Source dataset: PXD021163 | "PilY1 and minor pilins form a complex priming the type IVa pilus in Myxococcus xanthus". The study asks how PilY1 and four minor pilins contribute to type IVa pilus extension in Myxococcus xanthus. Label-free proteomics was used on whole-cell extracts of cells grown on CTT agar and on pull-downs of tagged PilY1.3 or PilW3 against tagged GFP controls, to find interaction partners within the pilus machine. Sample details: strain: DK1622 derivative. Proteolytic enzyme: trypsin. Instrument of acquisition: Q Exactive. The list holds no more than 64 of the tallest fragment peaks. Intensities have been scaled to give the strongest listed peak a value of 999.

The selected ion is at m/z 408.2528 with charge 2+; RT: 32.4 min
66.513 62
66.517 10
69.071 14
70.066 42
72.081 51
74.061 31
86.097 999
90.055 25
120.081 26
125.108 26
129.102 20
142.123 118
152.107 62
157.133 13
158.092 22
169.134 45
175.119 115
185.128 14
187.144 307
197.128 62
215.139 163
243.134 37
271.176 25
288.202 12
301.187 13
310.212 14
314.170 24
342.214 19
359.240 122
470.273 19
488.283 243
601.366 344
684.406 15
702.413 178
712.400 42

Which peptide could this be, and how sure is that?
LTIEALR
How sure: 0.99
Alternatives: n/a

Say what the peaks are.
Imm-T 74.061, Imm-L/I 86.097, internal AL-CO 157.133, y1-NH3 158.092, y1 175.119, internal AL 185.128, a2 187.144, b2-H2O 197.128, b2 215.139, internal IE 243.134, y2-NH3 271.176, y2 288.202, y5^2 301.187, b3-H2O 310.212, internal IEA 314.170, y3-NH3 342.214, y3 359.240, y4-H2O 470.273, y4 488.283, y5 601.366, y6-H2O 684.406, y6 702.413

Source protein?
Cyclic nucleotide-binding domain protein (MXAN_6249, Q1CYZ5), residues 285 to 291.

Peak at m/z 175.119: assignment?
m/z 175.119 is y1: the last residue (R), charge 1+.

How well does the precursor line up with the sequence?
From the calculated m/z, 408.2529, an error of -0.3 ppm follows.